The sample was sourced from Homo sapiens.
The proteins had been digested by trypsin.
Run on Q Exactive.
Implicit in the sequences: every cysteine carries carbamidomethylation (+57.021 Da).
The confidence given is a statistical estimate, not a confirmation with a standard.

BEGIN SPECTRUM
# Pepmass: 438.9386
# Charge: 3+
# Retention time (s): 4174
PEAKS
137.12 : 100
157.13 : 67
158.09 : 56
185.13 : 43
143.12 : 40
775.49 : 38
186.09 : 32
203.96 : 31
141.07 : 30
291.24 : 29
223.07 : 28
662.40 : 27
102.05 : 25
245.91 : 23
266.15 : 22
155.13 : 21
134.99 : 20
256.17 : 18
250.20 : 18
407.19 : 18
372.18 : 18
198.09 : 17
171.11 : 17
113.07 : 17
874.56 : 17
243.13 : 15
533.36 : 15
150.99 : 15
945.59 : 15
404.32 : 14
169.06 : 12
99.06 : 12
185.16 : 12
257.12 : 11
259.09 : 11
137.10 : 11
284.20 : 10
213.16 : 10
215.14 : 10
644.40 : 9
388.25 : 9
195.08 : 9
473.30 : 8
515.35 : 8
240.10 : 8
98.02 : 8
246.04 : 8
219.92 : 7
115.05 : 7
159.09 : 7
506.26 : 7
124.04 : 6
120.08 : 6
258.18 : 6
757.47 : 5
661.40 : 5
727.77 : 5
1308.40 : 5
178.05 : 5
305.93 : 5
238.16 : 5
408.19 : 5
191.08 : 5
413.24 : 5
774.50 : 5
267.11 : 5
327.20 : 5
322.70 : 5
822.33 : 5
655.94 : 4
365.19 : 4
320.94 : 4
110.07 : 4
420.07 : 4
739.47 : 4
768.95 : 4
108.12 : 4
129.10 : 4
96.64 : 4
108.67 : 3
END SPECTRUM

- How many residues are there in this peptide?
  Peptide length = 12 residues.

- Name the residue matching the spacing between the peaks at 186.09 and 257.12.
  The gap comes to 71.03. The residue that fits is alanine (A), residue mass 71.04.

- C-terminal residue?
  Lysine, written K.

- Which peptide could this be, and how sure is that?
  NAAIAVLEELK[Label:13C(6)15N(2)]K[Label:13C(6)15N(2)]
Conf.: high, 99%

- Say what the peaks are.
  102.05 imm(E)
137.12 y1-18
155.13 y1
158.09 a2
169.06 b2-17
186.09 b2
240.10 b3-17
256.17 internal AAI
257.12 b3
258.18 y4-18^2
284.20 internal IAV
291.24 y2
322.70 y5-18^2
327.20 internal AAIA
372.18 internal LEE
388.25 y6^2
404.32 y3
413.24 internal AVLE
473.30 y8^2
515.35 y4-18
533.36 y4
644.40 y5-18
662.40 y5
757.47 y6-18
775.49 y6
874.56 y7
945.59 y8